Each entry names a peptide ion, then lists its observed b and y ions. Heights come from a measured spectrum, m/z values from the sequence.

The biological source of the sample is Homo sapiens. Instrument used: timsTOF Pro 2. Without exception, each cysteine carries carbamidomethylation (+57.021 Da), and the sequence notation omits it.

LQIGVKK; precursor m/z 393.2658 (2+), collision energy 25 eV
242.150 27 b2
275.208 30 y2
374.276 28 y3
431.298 78 y4
544.382 79 y5
639.419 18 b6
672.440 100 y6

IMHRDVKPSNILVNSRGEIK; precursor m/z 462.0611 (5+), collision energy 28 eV
376.697 77 b6²⁺
402.222 62 y7²⁺
446.261 59 y4
451.756 55 y8²⁺
508.298 100 y9²⁺
532.787 66 b9²⁺
564.840 61 y10²⁺
589.809 66 b10²⁺
646.351 48 b11²⁺
653.319 36 b5
665.378 50 y12²⁺
689.394 50 y6
702.893 38 b12²⁺
713.904 34 y13²⁺
752.387 32 b6
777.952 72 y14²⁺
803.437 48 y7
880.482 22 b7
902.505 41 y8
1015.589 44 y9
1242.716 19 y11
1329.749 27 y12

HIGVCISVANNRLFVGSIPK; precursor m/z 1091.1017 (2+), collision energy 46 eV
407.240 100 b4
501.303 83 y5
680.355 25 b6
747.440 79 y7
860.524 89 y8
1315.748 95 y12
1434.763 11 b13

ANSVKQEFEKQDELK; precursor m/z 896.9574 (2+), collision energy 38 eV
389.239 69 y3
760.420 61 y6
889.463 100 y7
904.452 53 b8
1033.495 32 b9
1165.573 13 y9
1293.632 43 y10
1421.727 23 y11

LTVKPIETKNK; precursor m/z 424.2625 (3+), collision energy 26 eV
261.156 66 y2
310.174 66 y5²⁺
389.251 58 y3
479.290 86 y8²⁺
490.298 47 y4
528.824 80 y9²⁺
539.355 28 b5
579.348 89 y10²⁺
619.341 100 y5
732.425 69 y6
829.478 79 y7
957.573 13 y8

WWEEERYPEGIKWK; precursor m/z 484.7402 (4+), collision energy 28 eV
333.192 58 y2
429.248 83 y7²⁺
461.287 36 y3
574.371 57 y4
588.830 75 y9²⁺
631.393 44 y5
653.351 94 y10²⁺
717.872 86 y11²⁺
760.435 60 y6
782.394 46 y12²⁺
802.381 100 b12²⁺
857.488 36 y7
916.395 36 b6
1020.551 43 y8
1079.458 26 b7

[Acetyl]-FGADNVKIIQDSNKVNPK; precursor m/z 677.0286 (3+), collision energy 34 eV
500.777 100 b9²⁺
564.806 95 b10²⁺
571.812 67 y10²⁺
628.354 64 y11²⁺
774.378 70 b7
786.447 23 y7
887.462 83 b8
901.474 75 y8
1000.546 46 b9
1029.532 37 y9
1128.605 34 b10
1142.616 40 y10
1243.632 50 b11

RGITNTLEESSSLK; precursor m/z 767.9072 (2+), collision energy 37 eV
260.197 72 y2
347.229 73 y3
434.261 78 y4
521.293 79 y5
542.305 80 b5
650.336 66 y6
779.378 63 y7
885.479 65 b8
993.510 34 y9
1014.521 23 b9
1275.618 100 b12
1378.706 53 y13

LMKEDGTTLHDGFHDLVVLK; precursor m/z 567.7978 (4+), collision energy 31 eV
260.197 100 y2
359.265 43 y3
412.255 63 y7²⁺
458.334 33 y4
502.269 35 b4
514.300 76 y9²⁺
563.782 54 b10²⁺
571.418 45 y5
571.814 46 y10²⁺
617.296 38 b5
640.343 99 y11²⁺
649.806 40 b12²⁺
674.318 44 b6
686.445 43 y6
696.885 61 y12²⁺
723.340 54 b13²⁺
747.409 67 y13²⁺
797.933 33 y14²⁺
826.444 78 y15²⁺
849.383 65 b15²⁺
876.413 22 b8
883.957 74 y16²⁺
948.479 60 y17²⁺
955.459 63 b17²⁺
970.572 43 y8
989.497 5 b9
1004.993 51 b18²⁺
1012.526 36 y18²⁺
1027.594 32 y9
1142.620 43 y10

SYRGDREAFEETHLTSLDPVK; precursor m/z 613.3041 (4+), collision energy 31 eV
246.181 29 y2
343.234 100 y3
368.180 17 b6²⁺
407.204 20 b3
432.702 20 b7²⁺
458.261 26 y4
505.287 19 y9²⁺
555.811 34 y10²⁺
571.345 16 y5
579.252 16 b5
606.276 19 b10²⁺
620.333 24 y11²⁺
658.377 33 y6
670.797 49 b11²⁺
721.321 28 b12²⁺
758.388 29 y13²⁺
759.425 48 y7
789.850 43 b13²⁺
793.907 18 y14²⁺
846.392 22 b14²⁺
858.428 11 y15²⁺
872.509 39 y8
896.916 19 b15²⁺
935.433 19 b8
940.432 15 b16²⁺
996.974 19 b17²⁺
1054.488 13 b18²⁺
1100.553 15 y19²⁺
1103.014 10 b19²⁺

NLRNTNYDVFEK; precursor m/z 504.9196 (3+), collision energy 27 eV
423.224 30 y3
498.278 100 b4
522.292 61 y4
599.326 25 b5
713.369 51 b6
800.383 83 y6
1015.473 20 y8
1129.516 54 y9